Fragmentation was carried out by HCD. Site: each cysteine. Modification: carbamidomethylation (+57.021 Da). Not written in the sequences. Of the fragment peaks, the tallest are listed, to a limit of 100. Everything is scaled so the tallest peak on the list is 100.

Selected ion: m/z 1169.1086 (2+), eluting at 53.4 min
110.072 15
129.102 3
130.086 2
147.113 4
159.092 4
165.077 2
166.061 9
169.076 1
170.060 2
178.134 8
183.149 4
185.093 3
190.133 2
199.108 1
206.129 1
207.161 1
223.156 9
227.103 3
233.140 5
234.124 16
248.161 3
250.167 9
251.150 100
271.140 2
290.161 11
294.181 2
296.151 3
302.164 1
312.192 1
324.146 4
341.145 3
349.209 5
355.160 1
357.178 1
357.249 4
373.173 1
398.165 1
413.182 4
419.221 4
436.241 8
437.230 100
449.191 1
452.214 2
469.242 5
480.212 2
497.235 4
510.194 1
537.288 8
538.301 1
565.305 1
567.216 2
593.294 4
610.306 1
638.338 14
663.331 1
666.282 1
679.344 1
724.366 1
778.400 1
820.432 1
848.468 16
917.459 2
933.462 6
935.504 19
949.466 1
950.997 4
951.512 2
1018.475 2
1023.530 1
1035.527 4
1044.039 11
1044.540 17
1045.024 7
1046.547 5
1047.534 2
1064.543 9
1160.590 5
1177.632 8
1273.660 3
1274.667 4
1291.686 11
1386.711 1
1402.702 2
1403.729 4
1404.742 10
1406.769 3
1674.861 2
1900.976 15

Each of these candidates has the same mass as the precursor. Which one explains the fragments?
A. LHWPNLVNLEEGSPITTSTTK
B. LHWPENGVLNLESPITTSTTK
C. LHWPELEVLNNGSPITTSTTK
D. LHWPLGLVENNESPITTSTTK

Option B.

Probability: 0.99
Labelled peaks:
m/z 110.072: Imm-H
m/z 129.102: y1-H2O
m/z 130.086: y1-NH3
m/z 147.113: y1
m/z 159.092: Imm-W
m/z 185.093: internal SP
m/z 199.108: internal PE-CO
m/z 223.156: a2
m/z 227.103: internal PE
m/z 233.140: b2-H2O
m/z 248.161: y2
m/z 251.150: b2
m/z 271.140: internal NGV
m/z 294.181: internal PIT-H2O
m/z 296.151: internal HW-CO
m/z 312.192: internal PIT
m/z 324.146: internal HW
m/z 341.145: internal PEN
m/z 349.209: y3
m/z 357.178: internal NLE
m/z 398.165: internal PENG
m/z 413.182: internal WPE
m/z 419.221: b3-H2O
m/z 436.241: y4
m/z 437.230: b3
m/z 497.235: internal PENGV
m/z 537.288: y5
m/z 638.338: y6
m/z 663.331: b5
m/z 848.468: y8
m/z 933.462: b8
m/z 935.504: y9
m/z 950.997: y18^2
m/z 1035.527: y19-NH3^2
m/z 1044.039: y19^2
m/z 1044.540: y19^2+i
m/z 1046.547: b9
m/z 1047.534: y10-NH3
m/z 1064.543: y10
m/z 1160.590: b10
m/z 1177.632: y11
m/z 1273.660: b11
m/z 1274.667: y12-NH3
m/z 1291.686: y12
m/z 1402.702: b12
m/z 1404.742: y13
m/z 1674.861: y16
m/z 1900.976: y18